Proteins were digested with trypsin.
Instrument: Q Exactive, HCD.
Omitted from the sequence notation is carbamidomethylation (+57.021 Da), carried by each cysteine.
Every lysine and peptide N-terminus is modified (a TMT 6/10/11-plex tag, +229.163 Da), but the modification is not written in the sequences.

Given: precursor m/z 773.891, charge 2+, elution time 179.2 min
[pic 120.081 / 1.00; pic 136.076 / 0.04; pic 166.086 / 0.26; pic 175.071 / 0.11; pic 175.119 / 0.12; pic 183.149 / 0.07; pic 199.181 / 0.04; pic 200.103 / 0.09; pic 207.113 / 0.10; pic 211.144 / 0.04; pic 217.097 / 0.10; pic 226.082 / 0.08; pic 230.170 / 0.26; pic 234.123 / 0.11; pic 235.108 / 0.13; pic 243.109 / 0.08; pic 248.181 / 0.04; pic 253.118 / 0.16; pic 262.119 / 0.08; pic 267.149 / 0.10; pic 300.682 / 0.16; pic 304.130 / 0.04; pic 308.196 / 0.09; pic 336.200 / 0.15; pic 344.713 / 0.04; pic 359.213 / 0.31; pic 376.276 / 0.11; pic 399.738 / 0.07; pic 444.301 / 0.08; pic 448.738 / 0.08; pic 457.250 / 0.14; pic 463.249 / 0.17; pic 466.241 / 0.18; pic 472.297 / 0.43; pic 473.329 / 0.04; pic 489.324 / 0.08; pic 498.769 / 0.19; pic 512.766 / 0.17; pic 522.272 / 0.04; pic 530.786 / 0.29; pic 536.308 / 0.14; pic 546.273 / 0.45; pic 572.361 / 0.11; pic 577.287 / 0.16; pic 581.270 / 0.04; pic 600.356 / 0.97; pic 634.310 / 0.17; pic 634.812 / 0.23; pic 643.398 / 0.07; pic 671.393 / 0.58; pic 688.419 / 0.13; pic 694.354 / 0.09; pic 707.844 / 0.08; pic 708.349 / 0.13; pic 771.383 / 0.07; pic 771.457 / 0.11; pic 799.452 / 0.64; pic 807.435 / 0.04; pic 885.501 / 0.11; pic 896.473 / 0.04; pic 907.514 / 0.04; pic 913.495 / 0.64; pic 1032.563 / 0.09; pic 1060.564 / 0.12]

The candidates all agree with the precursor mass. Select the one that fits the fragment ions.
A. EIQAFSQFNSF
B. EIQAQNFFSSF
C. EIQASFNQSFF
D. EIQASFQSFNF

Final answer: B, EIQAQNFFSSF. In terms of matched b and y ions, the counts are 6 for A, 9 for B, 5 for C and 5 for D.

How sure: very strong
Peak identities:
ion	m/z
y1	166.086
y2	253.118
b1	359.213
b2	472.297
b3	600.356
b4	671.393
b5	799.452
b6	913.495
b7	1060.564
y2-H2O	235.108
b6-NH3	896.473
a2	444.301
a3	572.361
a4	643.398
a5	771.457
a6	885.501
a7	1032.563
internal SS	175.071
internal QA	200.103
internal NF-CO	234.123
internal QN	243.109
internal NF	262.119
F immonium	120.081
whole tag	230.170